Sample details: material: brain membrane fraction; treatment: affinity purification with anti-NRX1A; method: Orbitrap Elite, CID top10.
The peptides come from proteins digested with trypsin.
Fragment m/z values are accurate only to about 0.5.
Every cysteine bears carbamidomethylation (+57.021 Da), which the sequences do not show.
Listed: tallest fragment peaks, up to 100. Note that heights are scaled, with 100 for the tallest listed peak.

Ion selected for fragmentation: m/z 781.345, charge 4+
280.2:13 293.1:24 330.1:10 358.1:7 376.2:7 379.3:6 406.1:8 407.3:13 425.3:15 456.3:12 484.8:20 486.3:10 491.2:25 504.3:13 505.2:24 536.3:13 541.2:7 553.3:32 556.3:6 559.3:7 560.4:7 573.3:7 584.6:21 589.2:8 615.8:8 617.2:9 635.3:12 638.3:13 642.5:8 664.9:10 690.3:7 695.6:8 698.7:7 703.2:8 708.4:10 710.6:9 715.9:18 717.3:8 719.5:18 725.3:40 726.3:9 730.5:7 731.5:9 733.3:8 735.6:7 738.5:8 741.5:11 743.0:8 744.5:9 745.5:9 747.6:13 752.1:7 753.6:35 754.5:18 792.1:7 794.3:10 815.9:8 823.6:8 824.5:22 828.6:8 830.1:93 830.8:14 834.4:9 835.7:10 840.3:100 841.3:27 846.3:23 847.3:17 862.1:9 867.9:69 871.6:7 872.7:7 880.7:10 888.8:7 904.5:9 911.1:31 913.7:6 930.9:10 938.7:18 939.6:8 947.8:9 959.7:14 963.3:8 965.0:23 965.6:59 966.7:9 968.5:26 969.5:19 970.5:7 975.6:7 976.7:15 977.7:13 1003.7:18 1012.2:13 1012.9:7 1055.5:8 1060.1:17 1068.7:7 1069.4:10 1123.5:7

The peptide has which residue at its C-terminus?
That is arginine (R).

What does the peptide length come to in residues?
The peptide has 27 residues.

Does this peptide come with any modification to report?
None to report.

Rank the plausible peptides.
QTYELNDLNRDSESCESLKDSFGSGDR 99%

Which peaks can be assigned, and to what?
[(840.3, "y8"), (830.1, "y22^3"), (867.9, "y23^3"), (725.3, "y7"), (753.6, "y20^3"), (911.1, "y24^3"), (841.3, "y8+i"), (968.5, "y9"), (491.2, "y5"), (505.2, "b4-NH3"), (846.3, "b7-H2O"), (484.8, "y9^2"), (969.5, "y9+i"), (938.7, "y17^2"), (638.3, "y6"), (635.3, "b5"), (330.1, "y3-NH3"), (617.2, "b5-H2O"), (726.3, "y7+i"), (376.2, "b3-NH3"), (541.2, "y10^2")]